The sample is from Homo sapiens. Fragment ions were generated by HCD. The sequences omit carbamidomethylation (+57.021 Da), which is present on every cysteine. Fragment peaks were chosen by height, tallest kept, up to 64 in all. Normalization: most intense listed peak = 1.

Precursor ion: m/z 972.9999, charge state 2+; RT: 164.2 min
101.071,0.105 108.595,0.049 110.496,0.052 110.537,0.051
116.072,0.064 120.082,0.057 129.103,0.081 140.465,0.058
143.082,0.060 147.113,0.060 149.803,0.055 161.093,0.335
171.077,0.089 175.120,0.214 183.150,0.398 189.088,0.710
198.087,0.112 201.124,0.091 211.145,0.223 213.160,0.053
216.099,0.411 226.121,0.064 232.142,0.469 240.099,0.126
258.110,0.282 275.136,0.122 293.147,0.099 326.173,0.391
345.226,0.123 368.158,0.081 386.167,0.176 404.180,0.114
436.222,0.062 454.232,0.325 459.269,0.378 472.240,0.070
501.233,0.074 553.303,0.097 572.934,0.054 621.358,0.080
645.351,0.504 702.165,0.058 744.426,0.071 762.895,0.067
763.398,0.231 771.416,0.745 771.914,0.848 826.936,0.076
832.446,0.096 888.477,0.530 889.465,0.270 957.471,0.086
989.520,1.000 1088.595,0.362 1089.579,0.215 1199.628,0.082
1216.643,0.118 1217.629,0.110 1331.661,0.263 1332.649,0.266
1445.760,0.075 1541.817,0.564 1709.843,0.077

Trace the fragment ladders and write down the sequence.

The neutral mass is 1943.985 Da for the 2+ precursor at m/z 972.9999.

y ions: C-terminus first, starting mass water plus a proton (19.018):
y1 175.120: +156.102 = R
y2 232.142: +57.022 = G
y3 345.226: +113.084 = L/I
y4 459.269: +114.043 = N
y5 645.351: +186.082 = W
y6 744.426: +99.075 = V
y8 888.477: +144.051 = maybe G + S; order not shown
y9 989.520: +101.043 = T
y10 1088.595: +99.075 = V
y11 1216.643: +128.048 = Q
y12 1331.661: +115.018 = D
y14 1541.817: +210.156 = maybe L/I + P; order not shown
From: last y ion; to: whole peptide (MH+); difference: 403.18 = residues not identified by this step

With a proton (1.007) as the starting point, the b ladder from the N-terminus reads:
b2 189.088: +188.081 = maybe G + M, or S + T; order not shown
b4 404.180: +215.092 = maybe N + T, or Q + S; order not shown
b5 501.233: +97.053 = P

b 501.233 plus y 1331.661 differs from the neutral mass plus two protons by 113.11 = L/I

Putting the steps together: [188.081 Da][215.092 Da]PLDQVT[144.051 Da]VWNLGR. This is not a full sequence. I and L are not distinguished.

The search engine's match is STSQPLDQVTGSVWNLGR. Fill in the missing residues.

188.081: ST, 188.080 by calculation
215.092: SQ, 215.091 by calculation
144.051: GS, 144.053 by calculation
Its calculated mass is 1943.970 Da, and the precursor gives 1943.985.

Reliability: 0.99
Peaks accounted for: y9 989.520, y14++ M+1 771.914, y14++ 771.416, b2 189.088, y14 1541.817, y8 888.477, y5 645.351, y2 232.142, internal-SQ 216.099, internal-PL-CO 183.150, internal-PLD 326.173, y4 459.269, y10 1088.595, a2 161.093, internal-QPLD 454.232, b3-H2O 258.110, y12 1331.661, internal-PL 211.145, y1 175.120, b4-H2O 386.167, y3 345.226, y11 1216.643, b4 404.180, internal-SQ-H2O 198.087, immonium Q 101.071, internal-PLDQV 553.303, internal-VT 201.124, b2-H2O 171.077, y11-NH3 1199.628, y15-NH3++ 826.936, b5 501.233, y6 744.426, y14-NH3++ 762.895, internal-QP 226.121